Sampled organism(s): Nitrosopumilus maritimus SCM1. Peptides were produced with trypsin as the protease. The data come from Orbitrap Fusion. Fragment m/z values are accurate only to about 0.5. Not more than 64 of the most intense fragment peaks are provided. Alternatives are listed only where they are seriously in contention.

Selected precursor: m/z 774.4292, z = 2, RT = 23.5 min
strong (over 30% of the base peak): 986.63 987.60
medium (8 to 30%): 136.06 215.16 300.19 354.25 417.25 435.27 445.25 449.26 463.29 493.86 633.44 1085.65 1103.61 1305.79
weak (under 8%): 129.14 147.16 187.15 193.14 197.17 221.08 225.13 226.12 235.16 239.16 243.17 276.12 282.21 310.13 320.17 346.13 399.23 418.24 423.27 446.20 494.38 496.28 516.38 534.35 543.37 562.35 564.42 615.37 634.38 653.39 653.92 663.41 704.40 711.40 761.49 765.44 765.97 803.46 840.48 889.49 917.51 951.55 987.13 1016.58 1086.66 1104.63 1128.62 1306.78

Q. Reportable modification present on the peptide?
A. None to report.

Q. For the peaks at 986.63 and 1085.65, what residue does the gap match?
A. A gap of 99.02 fits valine (V), residue mass 99.07.

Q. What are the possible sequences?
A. EIGYVPQKPIFEK (99%)

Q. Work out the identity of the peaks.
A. 129.14 [y1-H2O], 136.06 [immonium Y], 147.16 [y1], 215.16 [a2], 225.13 [b2-H2O], 243.17 [b2], 276.12 [y2], 282.21 [b3-H2O], 300.19 [b3], 423.27 [y3], 435.27 [a4], 445.25 [b4-H2O], 446.20 [b4-H2O isotope], 449.26 [b8-H2O++], 463.29 [b4], 493.86 [y8++], 534.35 [a5], 543.37 [y9++], 562.35 [b5], 615.37 [y5-H2O], 633.44 [y5], 634.38 [y5 isotope], 653.39 [y11++], 761.49 [y6], 765.44 [prec-H2O++], 889.49 [y7], 986.63 [y8], 1085.65 [y9], 1086.66 [y9 isotope], 1305.79 [y11], 1306.78 [y11 isotope]

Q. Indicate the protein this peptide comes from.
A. ABC transporter related (Nmar_1654, A9A1N5), residues 77 to 89.

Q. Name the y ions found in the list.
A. y1, y2, y3, y5, y6, y7, y8, y9 and y11.